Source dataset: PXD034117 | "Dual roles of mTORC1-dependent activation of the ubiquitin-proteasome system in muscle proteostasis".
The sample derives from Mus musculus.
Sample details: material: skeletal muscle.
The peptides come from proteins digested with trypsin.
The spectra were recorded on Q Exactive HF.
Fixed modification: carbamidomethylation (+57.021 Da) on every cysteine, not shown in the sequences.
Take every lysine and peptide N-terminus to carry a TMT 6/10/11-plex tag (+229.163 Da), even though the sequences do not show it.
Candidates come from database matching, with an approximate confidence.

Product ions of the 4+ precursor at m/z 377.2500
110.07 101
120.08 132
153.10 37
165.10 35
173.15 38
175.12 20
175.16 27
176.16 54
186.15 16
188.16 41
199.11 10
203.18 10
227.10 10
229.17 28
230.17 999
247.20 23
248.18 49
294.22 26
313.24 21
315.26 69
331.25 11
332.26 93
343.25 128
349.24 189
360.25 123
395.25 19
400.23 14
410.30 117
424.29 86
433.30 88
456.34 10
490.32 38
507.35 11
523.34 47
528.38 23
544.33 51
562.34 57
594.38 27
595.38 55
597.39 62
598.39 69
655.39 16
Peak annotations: 433.30 [y2], 562.34 [y3], 343.25 [b1], 490.32 [b2], 424.29 [b3++], 544.33 [y3-H2O], 315.26 [a1], 120.08 [imm(F)], 230.17 [cleaved tag]
Ranking: {"LFKPEGK": "medium", "IIKMEGK": "very low"}
The fragments do not clearly separate these candidates.